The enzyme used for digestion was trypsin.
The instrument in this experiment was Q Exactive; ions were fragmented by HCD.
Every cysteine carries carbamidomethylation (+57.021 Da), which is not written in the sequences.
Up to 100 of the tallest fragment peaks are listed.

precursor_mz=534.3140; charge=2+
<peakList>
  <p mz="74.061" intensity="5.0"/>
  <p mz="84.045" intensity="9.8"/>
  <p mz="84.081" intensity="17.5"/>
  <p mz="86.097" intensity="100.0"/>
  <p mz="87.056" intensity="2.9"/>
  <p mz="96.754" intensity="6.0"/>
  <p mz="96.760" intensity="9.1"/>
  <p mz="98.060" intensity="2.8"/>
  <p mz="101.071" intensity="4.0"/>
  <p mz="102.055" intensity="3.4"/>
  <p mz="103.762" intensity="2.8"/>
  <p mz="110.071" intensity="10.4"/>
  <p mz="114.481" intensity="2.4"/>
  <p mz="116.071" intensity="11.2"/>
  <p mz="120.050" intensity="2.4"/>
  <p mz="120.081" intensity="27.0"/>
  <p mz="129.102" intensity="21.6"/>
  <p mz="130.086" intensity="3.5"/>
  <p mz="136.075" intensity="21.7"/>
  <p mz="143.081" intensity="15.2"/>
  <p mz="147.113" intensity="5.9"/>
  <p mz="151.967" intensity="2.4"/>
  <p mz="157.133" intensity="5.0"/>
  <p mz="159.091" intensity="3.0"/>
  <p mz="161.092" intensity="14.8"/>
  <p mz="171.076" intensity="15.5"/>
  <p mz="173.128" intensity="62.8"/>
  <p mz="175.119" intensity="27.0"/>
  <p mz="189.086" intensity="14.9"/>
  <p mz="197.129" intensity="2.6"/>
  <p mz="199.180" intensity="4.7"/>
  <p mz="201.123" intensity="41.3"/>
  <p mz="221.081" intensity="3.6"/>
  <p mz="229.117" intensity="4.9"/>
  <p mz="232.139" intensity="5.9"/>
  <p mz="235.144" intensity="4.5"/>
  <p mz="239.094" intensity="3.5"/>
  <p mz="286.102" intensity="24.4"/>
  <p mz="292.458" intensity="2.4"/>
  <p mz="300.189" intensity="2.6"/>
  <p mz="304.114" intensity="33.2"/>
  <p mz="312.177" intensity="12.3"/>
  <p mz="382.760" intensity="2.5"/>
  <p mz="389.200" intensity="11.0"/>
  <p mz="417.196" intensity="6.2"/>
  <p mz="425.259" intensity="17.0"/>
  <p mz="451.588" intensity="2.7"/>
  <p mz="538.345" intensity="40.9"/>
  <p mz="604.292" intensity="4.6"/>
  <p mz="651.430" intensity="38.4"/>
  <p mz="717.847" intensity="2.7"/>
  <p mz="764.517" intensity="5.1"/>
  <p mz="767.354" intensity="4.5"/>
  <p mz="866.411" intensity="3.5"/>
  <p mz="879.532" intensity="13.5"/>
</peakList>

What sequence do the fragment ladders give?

In neutral form, the 2+ precursor at m/z 534.3140 has a mass of 1066.613 Da.

y series (read from the C-terminus; start 19.018, water plus a proton):
y1 175.119: +156.101 = R
y2 312.177: +137.058 = H
y3 425.259: +113.082 = L/I
y4 538.345: +113.086 = L/I
y5 651.430: +113.085 = L/I
y6 764.517: +113.087 = L/I
y7 879.532: +115.015 = D
What is left from the last y ion to MH+: 188.09 = a gap that fits S + T (order open)

For the b series, read from the N-terminus and start from a proton (1.007):
b2 189.086: +188.079 = a gap that fits G + M, or S + T (order open)
b3 304.114: +115.028 = D
b4 417.196: +113.082 = L/I

Together the steps give <gap 188.079>DLLLLHR, with each open stretch written as its mass. Mass does not tell L from I, so L stands for either.

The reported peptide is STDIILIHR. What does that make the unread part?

The gap of 188.079 is ST, calculated 188.080.
The whole peptide comes to 1066.613 Da, against 1066.613 measured.

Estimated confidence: confident, 99%
Peak annotations: 175.119 -> y1 | 312.177 -> y2 | 425.259 -> y3 | 538.345 -> y4 | 651.430 -> y5 | 764.517 -> y6 | 382.760 -> y6^2 | 879.532 -> y7 | 189.086 -> b2 | 304.114 -> b3 | 417.196 -> b4 | 171.076 -> b2-H2O | 286.102 -> b3-H2O | 161.092 -> a2 | 389.200 -> a4 | 201.123 -> internal DI-CO | 229.117 -> internal DI | 74.061 -> Imm-T | 86.097 -> Imm-L/I | 110.071 -> Imm-H